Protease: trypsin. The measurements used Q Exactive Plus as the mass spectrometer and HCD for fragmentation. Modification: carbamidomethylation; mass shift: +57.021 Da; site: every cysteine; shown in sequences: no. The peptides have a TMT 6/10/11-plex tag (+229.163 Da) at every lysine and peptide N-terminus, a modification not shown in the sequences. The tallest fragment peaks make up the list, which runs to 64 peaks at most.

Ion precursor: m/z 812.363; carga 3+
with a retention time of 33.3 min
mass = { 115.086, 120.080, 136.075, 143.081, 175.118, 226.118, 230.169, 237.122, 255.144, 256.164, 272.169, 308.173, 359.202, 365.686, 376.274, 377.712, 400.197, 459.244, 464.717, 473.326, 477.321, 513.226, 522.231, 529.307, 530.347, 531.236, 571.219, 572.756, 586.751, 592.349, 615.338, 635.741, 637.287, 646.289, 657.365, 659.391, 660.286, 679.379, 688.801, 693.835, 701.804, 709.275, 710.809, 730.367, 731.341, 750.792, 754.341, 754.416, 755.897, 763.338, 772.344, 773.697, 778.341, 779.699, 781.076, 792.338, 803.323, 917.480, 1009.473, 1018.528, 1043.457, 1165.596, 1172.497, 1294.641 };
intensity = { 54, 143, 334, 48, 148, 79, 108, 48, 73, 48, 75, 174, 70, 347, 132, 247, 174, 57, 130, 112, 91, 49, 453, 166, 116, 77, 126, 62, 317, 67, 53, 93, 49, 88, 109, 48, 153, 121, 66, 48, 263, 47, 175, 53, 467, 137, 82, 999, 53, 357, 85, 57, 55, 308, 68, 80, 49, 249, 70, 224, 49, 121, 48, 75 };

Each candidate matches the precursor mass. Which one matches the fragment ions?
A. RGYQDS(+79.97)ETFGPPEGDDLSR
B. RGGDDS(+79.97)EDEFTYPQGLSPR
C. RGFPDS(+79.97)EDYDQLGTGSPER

Answer B: RGGDDS(+79.97)EDEFTYPQGLSPR. Ion types: b and y; matched: 1 for A, 19 for B and 2 for C.

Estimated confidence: 99%
Fragment assignments:
F immonium	120.080
Y immonium	136.075
y(1)	175.118
internal PQ	226.118
cleaved tag	230.169
y(2)-NH3	255.144
y(2)	272.169
b(4)^2+	308.173
y(3)	359.202
b(5)^2+	365.686
y(7)^2+	377.712
b(6)-H3PO4^2+	400.197
y(8)^2+	459.244
b(7)-H3PO4^2+	464.717
b(8)-H3PO4^2+	522.231
y(5)	529.307
b(8)^2+	571.219
b(9)-H3PO4^2+	586.751
b(4)	615.338
b(9)^2+	635.741
y(6)	657.365
b(10)-H3PO4^2+	660.286
b(10)^2+	709.275
b(11)-H3PO4^2+	710.809
b(5)	730.367
b(11)-H2O^2+	750.792
y(7)	754.416
precursor-H3PO4^3+	779.699
b(12)-H3PO4^2+	792.338
y(8)	917.480
y(9)	1018.528
b(8)-H3PO4	1043.457
y(10)	1165.596
b(9)-H3PO4	1172.497
y(11)	1294.641